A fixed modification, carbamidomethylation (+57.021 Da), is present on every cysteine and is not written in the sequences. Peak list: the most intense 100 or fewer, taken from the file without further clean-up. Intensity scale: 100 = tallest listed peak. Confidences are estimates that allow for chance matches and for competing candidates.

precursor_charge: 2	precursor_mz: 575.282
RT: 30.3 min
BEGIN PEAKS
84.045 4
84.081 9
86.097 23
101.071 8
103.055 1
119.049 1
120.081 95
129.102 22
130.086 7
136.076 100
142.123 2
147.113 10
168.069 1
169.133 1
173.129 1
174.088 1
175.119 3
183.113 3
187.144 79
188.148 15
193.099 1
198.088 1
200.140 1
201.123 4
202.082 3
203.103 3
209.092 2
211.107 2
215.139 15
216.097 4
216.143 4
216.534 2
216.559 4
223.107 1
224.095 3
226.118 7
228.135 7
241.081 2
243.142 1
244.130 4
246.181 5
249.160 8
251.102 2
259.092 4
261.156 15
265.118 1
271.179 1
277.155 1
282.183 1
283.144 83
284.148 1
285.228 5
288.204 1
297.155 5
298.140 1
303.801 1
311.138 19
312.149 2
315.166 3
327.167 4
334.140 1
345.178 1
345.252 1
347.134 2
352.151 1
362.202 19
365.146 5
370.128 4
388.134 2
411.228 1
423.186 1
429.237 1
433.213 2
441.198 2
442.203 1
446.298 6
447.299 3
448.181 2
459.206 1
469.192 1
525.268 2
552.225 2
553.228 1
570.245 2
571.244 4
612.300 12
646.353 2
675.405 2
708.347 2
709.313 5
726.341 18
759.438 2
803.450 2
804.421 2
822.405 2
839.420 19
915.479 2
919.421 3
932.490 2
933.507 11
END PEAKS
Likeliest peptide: FYLNSYTNK (99%)
Elemental formula: C54H76N12O16 | Theoretical neutral mass: 1148.5502 Da | Backbone bonds with an ion: 7 of 8 | Source protein: Collagen alpha-3(VI) chain (Col6a3, E9PWQ3) | Protein positions: 496-504 | Species: Mus musculus | Termini: one end was not made by the enzyme
Fragment assignments: 147.113 [y1+]; 261.156 [y2+]; 362.202 [y3+]; 525.268 [y4+]; 612.300 [y5+]; 726.341 [y6+]; 839.420 [y7+]; 311.138 [b2+]; 129.102 [y1-H2O+]; 130.086 [y1-NH3+]; 244.130 [y2-NH3+]; 345.178 [y3-NH3+]; 298.140 [y5-NH3++]; 709.313 [y6-NH3+]; 822.405 [y7-NH3+]; 283.144 [a2+]; 174.088 [internal NS-CO]; 198.088 [internal TN-H2O]; 200.140 [internal LN-CO]; 202.082 [internal NS]; 216.097 [internal TN]; 223.107 [internal SY-CO]; 228.135 [internal LN]; 249.160 [internal YL-CO]; 251.102 [internal SY]; 265.118 [internal YT]; 277.155 [internal YL]; 297.155 [internal LNS-H2O]; 315.166 [internal LNS]; 334.140 [internal SYT-H2O]; 347.134 [internal NSY-H2O]; 352.151 [internal SYT]; 365.146 [internal NSY]; 84.081 [imm(K-NH3)]; 86.097 [imm(L/I)]; 120.081 [imm(F)]; 136.076 [imm(Y)]; 284.148 [a2+ isotope]

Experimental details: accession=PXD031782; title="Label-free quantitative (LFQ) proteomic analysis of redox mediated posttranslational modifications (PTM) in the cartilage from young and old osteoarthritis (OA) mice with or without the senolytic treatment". Derived from Mus musculus. Cartilage digested with hyaluronidase and collagenase, sequential 1 M NaCl then guanidine HCl extraction, SDS-PAGE and trypsin digestion; label-free LC-MS/MS on Q Exactive HF with open search for oxidative PTMs. Sample details: strain: C57BL/6; material: knee joint cartilage; health: osteoarthritis (anterior cruciate ligament transection). enzyme=trypsin. Instrument | Q Exactive HF.